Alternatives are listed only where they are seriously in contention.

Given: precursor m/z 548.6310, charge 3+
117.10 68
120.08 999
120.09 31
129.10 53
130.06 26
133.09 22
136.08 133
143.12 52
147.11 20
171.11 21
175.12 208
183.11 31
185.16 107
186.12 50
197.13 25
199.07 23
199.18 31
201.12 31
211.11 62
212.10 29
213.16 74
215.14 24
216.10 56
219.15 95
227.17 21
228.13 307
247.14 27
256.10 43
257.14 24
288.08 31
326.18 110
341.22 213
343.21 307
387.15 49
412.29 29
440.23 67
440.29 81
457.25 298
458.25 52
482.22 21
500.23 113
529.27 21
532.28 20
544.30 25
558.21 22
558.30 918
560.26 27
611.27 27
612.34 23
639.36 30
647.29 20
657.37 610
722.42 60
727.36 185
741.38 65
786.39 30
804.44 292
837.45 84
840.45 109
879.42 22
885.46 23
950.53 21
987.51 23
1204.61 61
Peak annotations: 175.12: y1 +R, 343.21: y3 +PA, 457.25: y4 +N, 558.30: y5 +T, 657.37: y6 +V, 804.44: y7 +F, 1204.61: y11, 228.13: b2 +VQ, 341.22: b3 +L, 440.29: b4 +V, 612.34: b6 +GD, 727.36: b7 +D, 840.45: b8 +L, 987.51: b9 +F, 326.18: y3-NH3, 440.23: y4-NH3, 639.36: y6-H2O, 211.11: b2-NH3, 412.29: a4, 183.11: internal-VT-H2O, 185.16: internal-LV-CO, 201.12: internal-VT, 212.10: internal-NP, 213.16: internal-LV, 216.10: internal-TN, 219.15: internal-FV-CO, 247.14: internal-FV, 288.08: internal-GDD, 387.15: internal-VGDD, 120.08: imm(F)
Match: VQLVGDDLFVTNPAR 99%
Modifications: none
Formula: C73H118N20O23
Monoisotopic mass: 1642.8679 Da
Cleavages seen: 11 of 14
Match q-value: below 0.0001
Protein: Enolase (eno, A1B9D2)
Species: Paracoccus denitrificans

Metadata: The sample was sourced from Paracoccus denitrificans SD1. Sample details: material: cells. Protease for the digest: trypsin. Recorded with HCD fragmentation (instrument: Orbitrap Exploris 480).